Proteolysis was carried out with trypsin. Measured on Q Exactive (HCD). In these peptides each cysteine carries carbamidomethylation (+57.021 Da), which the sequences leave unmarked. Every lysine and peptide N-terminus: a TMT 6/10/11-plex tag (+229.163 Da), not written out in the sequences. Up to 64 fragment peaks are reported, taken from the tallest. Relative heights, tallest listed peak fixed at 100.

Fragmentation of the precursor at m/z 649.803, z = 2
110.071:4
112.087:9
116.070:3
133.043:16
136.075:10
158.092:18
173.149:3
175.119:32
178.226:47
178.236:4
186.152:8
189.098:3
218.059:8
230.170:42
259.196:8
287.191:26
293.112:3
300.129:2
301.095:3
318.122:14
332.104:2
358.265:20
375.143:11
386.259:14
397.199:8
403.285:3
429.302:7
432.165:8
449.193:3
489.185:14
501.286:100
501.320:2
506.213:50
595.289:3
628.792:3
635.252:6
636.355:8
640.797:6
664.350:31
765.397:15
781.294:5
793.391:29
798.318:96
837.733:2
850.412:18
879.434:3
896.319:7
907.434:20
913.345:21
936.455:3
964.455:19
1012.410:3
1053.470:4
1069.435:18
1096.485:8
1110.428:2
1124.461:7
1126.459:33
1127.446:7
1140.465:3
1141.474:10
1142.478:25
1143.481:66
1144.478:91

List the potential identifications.
GVDYEGGGCR
Estimated confidence: 0.99

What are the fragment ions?
- b3, 501.286
- y7, 798.318
- y5, 506.213
- cleaved tag, 230.170
- y1, 175.119
- b4, 664.350
- b5, 793.391
- b1, 287.191
- y8, 913.345
- b7, 907.434
- a2, 358.265
- b8, 964.455
- y1-NH3, 158.092
- b6, 850.412
- immonium C(cam), 133.043
- a5, 765.397
- y2-NH3, 318.122
- y5-NH3, 489.185
- b2, 386.259
- y3-NH3, 375.143
- immonium Y, 136.075
- immonium R-NH3, 112.087
- a1, 259.196
- a4, 636.355
- y4-NH3, 432.165
- int GC, 218.059
- y8-NH3, 896.319
- y6, 635.252
- p-H2O 2+, 640.797
- y7-NH3, 781.294
- a8, 936.455
- a7, 879.434
- y4, 449.193
- int YE, 293.112
- y9, 1012.410
- int GGGC, 332.104

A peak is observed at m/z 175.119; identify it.
The peak at m/z 175.119 is y1: the last residue (R), charge 1+.

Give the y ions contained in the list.
y1, y4, y5, y6, y7, y8 and y9.

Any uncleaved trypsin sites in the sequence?
No.

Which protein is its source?
Multifunctional procollagen lysine hydroxylase and glycosyltransferase LH3 (Plod3, Q5U367), residues 686 to 695.